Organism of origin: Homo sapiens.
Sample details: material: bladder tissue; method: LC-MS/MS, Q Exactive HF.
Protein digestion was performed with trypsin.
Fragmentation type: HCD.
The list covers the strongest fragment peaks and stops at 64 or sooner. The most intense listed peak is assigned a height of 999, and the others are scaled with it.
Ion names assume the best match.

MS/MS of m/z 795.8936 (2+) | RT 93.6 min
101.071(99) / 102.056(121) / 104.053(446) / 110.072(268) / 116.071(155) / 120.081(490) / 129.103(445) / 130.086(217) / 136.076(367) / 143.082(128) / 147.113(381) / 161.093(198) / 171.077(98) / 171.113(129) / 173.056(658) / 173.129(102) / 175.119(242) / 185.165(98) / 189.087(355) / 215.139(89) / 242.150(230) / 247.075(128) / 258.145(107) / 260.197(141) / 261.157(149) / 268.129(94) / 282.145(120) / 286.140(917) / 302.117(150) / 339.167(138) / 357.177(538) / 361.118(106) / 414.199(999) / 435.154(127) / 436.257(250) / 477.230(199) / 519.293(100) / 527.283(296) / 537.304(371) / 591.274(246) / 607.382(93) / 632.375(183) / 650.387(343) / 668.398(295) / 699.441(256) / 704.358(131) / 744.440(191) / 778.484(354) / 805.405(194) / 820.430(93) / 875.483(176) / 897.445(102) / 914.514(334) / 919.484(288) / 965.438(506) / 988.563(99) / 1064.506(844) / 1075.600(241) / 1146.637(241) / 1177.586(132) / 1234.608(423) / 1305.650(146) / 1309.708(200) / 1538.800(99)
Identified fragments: y1 at 147.113, y2 at 261.157, y4 at 477.230, y5 at 591.274, y6 at 704.358, y7 at 805.405, y8 at 965.438, y9 at 1064.506, y10 at 1177.586, y11 at 1234.608, y12 at 1305.650, b1 at 173.056, b2 at 286.140, b3 at 357.177, b4 at 414.199, b5 at 527.283, y1-H2O at 129.103, y1-NH3 at 130.086, b2-H2O at 268.129, b3-H2O at 339.167, a2 at 258.145, int(GI) at 171.113, int(TL) at 215.139, int(LAG) at 242.150, imm E at 102.056
Ranking: {"[+43.0058]-ELAGIVC[+57.0215]TLNSENK": "almost certain"}
Theoretical neutral mass: 1589.7719 Da; Bond coverage: 12 of 13; Source protein: THUMP domain-containing protein 1 (THUMPD1, Q9NXG2); Protein's organism: Homo sapiens; Neutral mass: 1589.773 Da
Another precursor seems to contribute: STMDNPTTTQYASLMHSFILK, charge 3, m/z 796.05; its peaks: b2 at 189.087, y2 at 260.197, b4 at 435.154, y5 at 607.382, y6 at 744.440, y7 at 875.483, y8 at 988.563, y9 at 1075.600, y10 at 1146.637, y11 at 1309.708, y13 at 1538.800